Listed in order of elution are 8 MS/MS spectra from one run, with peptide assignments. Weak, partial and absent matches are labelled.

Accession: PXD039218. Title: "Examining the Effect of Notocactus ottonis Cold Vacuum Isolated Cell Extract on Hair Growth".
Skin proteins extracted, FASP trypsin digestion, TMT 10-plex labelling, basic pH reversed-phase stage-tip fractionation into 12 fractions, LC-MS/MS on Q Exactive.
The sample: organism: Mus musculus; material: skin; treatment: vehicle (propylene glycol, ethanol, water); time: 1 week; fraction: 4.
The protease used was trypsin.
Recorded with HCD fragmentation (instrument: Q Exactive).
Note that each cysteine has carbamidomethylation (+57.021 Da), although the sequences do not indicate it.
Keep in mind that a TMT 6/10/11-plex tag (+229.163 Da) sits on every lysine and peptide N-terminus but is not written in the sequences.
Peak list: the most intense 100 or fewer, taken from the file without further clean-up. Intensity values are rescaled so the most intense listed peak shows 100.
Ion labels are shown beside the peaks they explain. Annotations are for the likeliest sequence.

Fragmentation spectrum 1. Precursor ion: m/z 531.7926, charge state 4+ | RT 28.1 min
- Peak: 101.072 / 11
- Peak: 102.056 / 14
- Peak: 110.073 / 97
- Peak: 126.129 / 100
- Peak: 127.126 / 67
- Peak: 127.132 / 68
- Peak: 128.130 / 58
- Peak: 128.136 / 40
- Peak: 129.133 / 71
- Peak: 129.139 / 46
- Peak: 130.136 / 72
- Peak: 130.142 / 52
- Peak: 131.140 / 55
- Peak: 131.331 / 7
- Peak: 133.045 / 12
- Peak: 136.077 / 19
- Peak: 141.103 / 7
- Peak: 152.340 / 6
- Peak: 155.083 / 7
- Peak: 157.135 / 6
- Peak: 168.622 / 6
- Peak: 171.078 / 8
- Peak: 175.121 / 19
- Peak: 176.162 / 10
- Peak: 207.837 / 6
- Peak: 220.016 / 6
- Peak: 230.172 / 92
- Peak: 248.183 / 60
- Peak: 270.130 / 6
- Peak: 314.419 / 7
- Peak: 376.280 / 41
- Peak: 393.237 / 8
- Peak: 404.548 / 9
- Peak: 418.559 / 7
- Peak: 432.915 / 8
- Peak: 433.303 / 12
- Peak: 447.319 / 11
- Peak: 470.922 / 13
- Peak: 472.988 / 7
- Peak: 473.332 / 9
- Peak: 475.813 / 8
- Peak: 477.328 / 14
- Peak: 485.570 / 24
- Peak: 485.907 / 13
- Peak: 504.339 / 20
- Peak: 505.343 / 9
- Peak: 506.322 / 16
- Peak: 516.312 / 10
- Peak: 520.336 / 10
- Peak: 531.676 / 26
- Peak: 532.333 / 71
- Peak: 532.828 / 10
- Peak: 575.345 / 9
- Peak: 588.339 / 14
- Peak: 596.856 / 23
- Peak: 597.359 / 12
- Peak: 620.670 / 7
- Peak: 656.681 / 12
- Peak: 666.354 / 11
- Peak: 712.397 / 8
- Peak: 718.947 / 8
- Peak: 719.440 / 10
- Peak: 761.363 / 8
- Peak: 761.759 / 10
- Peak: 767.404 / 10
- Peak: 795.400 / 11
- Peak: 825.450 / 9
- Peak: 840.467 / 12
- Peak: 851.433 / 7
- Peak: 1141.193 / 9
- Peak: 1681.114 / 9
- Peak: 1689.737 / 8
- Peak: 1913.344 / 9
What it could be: no reliable match

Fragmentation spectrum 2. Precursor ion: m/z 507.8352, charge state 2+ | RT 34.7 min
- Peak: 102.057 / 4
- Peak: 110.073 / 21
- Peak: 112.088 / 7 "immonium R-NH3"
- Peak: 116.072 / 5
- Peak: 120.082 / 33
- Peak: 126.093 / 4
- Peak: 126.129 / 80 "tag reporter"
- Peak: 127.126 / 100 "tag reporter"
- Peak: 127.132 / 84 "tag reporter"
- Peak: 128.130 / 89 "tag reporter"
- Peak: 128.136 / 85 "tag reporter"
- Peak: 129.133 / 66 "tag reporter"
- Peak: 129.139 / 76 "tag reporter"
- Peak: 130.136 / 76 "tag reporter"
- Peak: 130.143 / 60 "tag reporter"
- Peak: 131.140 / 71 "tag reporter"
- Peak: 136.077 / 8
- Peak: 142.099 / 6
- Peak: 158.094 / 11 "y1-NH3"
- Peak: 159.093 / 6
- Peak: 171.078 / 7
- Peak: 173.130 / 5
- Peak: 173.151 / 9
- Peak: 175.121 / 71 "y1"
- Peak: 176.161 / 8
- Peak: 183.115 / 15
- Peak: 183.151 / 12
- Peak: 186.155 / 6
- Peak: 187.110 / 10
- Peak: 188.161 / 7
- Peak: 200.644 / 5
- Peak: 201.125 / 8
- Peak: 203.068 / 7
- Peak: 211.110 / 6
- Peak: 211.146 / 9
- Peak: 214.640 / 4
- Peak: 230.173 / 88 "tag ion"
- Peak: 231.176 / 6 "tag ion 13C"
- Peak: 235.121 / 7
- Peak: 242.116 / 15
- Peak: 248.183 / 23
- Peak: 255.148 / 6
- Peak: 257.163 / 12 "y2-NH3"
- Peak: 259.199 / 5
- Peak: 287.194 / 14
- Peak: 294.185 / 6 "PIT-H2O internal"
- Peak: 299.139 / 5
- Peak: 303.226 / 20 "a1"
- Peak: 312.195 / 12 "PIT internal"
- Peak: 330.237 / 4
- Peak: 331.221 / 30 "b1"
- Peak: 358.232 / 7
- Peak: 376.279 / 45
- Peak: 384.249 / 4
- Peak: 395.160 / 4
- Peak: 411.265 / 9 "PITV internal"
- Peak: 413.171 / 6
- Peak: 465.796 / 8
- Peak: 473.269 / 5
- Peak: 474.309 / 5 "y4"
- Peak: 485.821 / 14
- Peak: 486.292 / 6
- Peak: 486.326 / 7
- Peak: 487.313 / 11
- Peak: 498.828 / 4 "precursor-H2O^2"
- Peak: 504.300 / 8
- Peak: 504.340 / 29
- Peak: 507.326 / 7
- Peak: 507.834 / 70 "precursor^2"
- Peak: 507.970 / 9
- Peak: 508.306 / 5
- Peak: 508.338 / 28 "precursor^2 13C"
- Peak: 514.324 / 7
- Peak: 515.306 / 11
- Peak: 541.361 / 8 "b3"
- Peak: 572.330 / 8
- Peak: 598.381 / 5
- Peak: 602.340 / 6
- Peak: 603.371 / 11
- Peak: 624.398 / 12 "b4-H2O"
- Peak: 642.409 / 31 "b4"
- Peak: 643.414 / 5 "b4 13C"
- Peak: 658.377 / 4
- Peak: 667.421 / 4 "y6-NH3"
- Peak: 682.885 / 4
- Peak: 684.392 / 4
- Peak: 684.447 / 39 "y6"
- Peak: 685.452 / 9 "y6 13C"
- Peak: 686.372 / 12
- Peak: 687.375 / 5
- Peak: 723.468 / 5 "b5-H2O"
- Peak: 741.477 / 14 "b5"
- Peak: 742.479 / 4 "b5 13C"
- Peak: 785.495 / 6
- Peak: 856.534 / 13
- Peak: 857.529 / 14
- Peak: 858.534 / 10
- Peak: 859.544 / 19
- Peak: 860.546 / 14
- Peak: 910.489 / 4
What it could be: {"TPITVVR": "65%"}

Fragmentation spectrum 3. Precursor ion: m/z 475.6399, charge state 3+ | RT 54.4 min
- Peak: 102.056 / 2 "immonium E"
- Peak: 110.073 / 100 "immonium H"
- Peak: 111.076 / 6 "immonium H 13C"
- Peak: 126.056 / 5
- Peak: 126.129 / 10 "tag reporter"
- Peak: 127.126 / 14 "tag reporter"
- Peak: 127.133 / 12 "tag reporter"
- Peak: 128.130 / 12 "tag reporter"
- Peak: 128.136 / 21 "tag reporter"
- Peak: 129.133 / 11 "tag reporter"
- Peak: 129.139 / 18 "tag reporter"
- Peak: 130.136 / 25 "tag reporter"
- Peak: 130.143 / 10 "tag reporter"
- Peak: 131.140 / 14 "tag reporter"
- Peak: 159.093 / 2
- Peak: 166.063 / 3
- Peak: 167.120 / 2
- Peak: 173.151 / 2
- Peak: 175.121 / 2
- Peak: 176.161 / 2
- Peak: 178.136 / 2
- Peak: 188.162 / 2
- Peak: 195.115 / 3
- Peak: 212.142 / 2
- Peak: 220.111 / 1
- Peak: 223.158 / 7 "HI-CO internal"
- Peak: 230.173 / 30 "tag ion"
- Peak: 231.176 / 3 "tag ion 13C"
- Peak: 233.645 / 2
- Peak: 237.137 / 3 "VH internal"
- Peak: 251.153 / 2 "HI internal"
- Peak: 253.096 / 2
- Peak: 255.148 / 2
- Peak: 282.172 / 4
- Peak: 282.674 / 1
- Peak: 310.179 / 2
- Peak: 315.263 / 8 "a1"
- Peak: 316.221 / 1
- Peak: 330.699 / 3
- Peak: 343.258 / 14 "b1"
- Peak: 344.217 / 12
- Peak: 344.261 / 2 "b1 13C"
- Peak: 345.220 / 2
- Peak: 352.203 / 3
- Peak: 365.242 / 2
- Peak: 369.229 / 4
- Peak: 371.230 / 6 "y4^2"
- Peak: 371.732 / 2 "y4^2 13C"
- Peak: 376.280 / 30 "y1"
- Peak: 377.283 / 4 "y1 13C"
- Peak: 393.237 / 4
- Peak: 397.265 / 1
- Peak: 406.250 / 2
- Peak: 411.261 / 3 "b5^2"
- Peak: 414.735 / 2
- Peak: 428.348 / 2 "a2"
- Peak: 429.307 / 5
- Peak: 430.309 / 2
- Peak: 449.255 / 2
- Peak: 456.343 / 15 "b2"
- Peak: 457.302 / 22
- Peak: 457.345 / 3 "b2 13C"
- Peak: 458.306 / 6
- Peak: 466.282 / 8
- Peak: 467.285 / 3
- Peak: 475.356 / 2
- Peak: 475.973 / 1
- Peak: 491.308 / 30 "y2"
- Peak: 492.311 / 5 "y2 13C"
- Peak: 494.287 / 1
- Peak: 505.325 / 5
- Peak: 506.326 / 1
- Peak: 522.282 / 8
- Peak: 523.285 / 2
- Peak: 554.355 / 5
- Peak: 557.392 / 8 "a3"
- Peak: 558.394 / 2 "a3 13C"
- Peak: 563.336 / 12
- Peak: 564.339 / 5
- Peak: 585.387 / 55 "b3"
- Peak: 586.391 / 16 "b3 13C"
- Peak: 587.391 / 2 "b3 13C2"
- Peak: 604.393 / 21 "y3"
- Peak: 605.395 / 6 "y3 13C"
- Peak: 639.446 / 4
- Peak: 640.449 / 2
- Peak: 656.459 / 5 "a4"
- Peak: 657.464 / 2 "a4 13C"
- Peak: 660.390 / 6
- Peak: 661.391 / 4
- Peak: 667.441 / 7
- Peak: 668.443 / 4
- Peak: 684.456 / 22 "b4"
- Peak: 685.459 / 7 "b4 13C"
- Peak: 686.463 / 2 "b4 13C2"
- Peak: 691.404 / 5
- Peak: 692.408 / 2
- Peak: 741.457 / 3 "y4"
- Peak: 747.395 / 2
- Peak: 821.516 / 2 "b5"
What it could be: {"ILEVHIDK": "90%"}
Modified residues: only the fixed ones | Error: +12.2 ppm | Source protein: DnaJ homolog subfamily A member 1 (Dnaja1, P63037) | Position in protein: 207-214

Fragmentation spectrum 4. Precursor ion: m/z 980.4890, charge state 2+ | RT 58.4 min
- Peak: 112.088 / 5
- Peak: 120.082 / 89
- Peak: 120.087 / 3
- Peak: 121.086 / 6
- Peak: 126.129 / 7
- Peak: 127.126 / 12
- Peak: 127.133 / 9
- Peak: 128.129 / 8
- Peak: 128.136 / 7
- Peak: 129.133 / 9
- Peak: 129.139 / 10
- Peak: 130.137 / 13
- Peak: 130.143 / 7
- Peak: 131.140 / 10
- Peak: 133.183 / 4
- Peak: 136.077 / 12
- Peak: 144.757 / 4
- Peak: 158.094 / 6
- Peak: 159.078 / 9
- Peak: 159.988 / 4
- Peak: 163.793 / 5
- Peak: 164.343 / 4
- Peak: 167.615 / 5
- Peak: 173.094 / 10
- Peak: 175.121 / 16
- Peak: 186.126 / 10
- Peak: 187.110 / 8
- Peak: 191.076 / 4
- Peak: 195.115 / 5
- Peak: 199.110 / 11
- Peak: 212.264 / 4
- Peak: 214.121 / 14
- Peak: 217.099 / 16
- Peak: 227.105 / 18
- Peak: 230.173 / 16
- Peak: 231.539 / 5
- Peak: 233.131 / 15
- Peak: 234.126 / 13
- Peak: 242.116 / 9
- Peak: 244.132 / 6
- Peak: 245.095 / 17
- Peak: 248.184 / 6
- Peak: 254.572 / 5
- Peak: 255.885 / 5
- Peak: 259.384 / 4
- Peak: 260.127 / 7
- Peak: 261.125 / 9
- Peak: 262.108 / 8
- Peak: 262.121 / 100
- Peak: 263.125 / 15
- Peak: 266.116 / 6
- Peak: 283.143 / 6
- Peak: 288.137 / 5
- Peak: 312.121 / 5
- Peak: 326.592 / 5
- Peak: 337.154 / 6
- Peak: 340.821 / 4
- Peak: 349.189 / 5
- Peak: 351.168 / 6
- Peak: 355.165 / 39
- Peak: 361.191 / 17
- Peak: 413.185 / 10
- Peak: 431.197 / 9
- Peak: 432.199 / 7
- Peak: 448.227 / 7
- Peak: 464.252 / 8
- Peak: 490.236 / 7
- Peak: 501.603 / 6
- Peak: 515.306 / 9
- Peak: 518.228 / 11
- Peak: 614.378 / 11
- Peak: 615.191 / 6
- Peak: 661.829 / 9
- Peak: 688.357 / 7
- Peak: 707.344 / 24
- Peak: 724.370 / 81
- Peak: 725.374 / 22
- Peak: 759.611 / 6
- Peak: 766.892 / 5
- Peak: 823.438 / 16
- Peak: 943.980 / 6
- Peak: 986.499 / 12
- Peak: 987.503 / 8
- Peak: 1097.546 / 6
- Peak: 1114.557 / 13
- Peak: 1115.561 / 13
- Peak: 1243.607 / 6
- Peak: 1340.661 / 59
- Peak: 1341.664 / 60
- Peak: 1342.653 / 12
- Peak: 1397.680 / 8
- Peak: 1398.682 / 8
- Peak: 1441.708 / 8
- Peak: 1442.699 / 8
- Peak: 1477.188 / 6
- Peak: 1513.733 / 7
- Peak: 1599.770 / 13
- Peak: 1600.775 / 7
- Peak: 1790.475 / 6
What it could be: none found

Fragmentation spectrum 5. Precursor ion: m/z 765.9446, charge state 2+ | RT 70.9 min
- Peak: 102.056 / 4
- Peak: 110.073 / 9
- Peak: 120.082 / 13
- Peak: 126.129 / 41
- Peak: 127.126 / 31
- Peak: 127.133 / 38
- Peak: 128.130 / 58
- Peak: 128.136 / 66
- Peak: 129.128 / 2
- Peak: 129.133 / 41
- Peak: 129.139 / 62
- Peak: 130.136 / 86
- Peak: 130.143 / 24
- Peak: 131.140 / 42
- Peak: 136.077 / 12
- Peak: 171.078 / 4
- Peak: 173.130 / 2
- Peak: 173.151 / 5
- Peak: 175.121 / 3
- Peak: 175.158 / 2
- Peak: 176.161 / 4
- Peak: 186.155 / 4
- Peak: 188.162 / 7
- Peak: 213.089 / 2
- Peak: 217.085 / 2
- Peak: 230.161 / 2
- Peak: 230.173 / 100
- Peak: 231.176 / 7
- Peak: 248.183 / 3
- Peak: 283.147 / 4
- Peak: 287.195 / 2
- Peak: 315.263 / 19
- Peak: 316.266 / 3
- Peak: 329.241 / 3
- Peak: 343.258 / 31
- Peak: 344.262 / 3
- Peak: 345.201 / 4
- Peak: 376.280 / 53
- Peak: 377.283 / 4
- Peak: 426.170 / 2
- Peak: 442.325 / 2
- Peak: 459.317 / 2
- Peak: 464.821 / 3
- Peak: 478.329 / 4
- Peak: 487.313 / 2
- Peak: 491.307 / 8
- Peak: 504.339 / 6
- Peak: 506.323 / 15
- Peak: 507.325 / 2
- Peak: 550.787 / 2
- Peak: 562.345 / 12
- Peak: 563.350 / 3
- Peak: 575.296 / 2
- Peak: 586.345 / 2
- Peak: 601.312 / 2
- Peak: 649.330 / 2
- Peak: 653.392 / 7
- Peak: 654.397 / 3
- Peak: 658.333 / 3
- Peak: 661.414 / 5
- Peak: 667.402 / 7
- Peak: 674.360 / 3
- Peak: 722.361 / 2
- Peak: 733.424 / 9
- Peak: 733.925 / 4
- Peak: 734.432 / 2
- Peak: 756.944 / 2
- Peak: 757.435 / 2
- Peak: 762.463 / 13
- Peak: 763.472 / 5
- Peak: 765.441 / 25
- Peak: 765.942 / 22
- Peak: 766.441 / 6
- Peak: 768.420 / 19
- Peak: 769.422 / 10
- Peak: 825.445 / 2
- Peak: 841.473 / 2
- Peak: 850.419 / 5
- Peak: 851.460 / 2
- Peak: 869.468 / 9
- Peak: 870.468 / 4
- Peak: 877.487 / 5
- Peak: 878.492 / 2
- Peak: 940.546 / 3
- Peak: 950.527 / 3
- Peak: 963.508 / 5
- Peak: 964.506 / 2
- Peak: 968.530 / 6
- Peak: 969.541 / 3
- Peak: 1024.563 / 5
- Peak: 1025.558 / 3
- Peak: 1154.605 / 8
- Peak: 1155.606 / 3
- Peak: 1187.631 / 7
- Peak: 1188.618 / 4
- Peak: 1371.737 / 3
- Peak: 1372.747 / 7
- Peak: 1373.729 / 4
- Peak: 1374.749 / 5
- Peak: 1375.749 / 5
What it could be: unidentified

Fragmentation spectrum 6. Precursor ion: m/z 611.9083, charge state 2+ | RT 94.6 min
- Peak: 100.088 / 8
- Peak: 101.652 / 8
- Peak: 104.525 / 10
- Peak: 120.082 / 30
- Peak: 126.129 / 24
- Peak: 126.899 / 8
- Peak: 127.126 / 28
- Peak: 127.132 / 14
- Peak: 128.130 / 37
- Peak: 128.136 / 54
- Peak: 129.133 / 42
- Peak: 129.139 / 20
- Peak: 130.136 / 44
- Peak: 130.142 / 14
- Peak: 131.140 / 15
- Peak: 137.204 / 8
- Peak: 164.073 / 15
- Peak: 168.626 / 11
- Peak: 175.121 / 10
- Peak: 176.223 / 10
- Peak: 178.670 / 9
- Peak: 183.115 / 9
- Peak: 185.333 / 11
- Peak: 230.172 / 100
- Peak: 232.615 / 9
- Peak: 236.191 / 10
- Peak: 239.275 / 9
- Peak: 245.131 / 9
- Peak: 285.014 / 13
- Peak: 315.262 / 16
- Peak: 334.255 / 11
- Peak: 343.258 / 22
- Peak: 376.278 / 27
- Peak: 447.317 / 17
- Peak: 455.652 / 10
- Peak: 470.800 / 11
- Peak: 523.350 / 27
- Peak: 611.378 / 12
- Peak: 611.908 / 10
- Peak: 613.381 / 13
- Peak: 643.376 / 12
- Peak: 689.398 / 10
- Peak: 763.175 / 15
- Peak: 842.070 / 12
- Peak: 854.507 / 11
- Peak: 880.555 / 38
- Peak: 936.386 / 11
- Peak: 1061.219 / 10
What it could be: no confident match

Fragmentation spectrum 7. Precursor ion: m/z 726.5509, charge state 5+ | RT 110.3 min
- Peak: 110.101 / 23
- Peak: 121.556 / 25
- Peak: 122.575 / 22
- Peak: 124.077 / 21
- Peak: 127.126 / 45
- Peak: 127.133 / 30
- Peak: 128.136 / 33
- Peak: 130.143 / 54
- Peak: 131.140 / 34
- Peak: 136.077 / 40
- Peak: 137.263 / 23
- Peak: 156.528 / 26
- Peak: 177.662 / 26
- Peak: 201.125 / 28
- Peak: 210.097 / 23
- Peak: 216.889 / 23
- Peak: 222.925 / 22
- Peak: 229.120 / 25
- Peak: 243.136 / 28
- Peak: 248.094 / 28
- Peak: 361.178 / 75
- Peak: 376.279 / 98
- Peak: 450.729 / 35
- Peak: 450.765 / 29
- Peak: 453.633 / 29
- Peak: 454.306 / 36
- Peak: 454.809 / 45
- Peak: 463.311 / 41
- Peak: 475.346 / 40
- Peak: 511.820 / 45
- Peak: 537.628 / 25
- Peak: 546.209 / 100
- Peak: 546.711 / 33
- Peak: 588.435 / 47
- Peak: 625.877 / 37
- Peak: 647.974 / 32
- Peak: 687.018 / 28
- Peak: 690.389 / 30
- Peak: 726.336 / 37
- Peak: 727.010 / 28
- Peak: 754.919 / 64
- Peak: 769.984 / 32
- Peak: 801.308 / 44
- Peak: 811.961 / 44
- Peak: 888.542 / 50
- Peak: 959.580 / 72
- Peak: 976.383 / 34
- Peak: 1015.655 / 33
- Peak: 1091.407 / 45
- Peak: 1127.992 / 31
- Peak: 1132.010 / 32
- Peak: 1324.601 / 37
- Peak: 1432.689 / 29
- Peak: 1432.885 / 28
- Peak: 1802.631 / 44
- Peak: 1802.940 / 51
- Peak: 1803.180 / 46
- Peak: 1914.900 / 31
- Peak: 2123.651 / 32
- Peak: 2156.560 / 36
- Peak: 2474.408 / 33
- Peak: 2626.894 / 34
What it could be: unknown

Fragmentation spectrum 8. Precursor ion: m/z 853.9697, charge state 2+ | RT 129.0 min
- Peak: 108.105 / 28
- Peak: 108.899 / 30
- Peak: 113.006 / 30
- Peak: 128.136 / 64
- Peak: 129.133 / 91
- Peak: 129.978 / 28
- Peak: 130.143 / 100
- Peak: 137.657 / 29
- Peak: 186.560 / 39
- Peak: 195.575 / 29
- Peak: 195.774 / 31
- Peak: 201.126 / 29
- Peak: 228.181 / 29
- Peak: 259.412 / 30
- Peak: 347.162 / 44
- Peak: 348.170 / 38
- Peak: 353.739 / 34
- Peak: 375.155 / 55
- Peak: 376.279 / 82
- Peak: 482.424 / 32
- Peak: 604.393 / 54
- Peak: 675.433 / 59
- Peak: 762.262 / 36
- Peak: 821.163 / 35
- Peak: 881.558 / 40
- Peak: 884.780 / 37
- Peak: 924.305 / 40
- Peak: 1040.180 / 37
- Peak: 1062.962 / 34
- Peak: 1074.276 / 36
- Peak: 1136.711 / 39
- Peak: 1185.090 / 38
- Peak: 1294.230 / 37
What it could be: unknown